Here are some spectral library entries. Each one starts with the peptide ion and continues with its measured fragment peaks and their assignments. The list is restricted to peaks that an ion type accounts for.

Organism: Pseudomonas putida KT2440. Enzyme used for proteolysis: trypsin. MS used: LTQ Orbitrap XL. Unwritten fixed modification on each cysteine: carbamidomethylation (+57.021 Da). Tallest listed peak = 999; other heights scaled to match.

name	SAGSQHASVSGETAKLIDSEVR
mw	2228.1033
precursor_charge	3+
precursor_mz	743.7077
mz & Relative intensity & label \\
175.119 & 123 & y1 \\
274.187 & 269 & y2 \\
490.262 & 284 & y4 \\
605.288 & 138 & y5 \\
718.369 & 518 & y6 \\
738.031 & 211 & prec-NH3³⁺ \\
795.921 & 111 & y15²⁺ \\
831.447 & 999 & y7 \\
899.962 & 211 & y17²⁺ \\
959.548 & 54 & y8 \\
1270.560 & 55 & b14 \\
//
Estimated probability: 90%

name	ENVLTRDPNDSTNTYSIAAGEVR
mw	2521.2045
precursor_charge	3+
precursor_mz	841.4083
mz & Relative intensity & label \\
244.093 & 281 & b2 \\
274.187 & 215 & y2 \\
325.150 & 45 & b3-H2O \\
343.160 & 112 & b3 \\
460.250 & 253 & y4 \\
531.289 & 355 & y5 \\
602.325 & 913 & y6 \\
715.411 & 377 & y7 \\
770.352 & 150 & b14-H2O²⁺ \\
802.443 & 999 & y8 \\
828.415 & 99 & b7 \\
965.506 & 560 & y9 \\
1066.557 & 168 & y10 \\
1090.540 & 163 & y20²⁺ \\
1154.544 & 47 & b10 \\
1180.588 & 159 & y11 \\
1342.628 & 42 & b12 \\
//
Estimated probability: 99%

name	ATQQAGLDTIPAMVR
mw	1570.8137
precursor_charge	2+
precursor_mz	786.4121
mz & Relative intensity & label \\
155.081 & 112 & b2-H2O \\
175.119 & 130 & y1 \\
257.124 & 186 & internal-QQ \\
283.139 & 184 & b3-H2O \\
429.209 & 115 & b4 \\
500.245 & 107 & b5 \\
573.316 & 999 & y5 \\
686.402 & 58 & y6 \\
691.366 & 33 & y13-H2O²⁺ \\
902.475 & 551 & y8 \\
1015.559 & 103 & y9 \\
1072.577 & 935 & y10 \\
1143.614 & 575 & y11 \\
1271.673 & 185 & y12 \\
//
Estimated probability: 99%

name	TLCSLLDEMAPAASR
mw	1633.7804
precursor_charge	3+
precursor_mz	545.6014
mz & Relative intensity & label \\
133.043 & 27 & imm. C(cam) \\
169.096 & 32 & internal-AP \\
175.118 & 26 & y1 \\
187.144 & 160 & a2 \\
215.138 & 14 & b2 \\
245.076 & 36 & internal-DE \\
251.142 & 493 & y5²⁺ \\
333.189 & 58 & y3 \\
404.225 & 155 & y4 \\
501.278 & 999 & y5 \\
557.273 & 27 & b5-H2O \\
572.314 & 215 & y6 \\
703.356 & 70 & y7 \\
914.427 & 26 & b8-H2O \\
932.431 & 48 & b8 \\
//
Estimated probability: 99%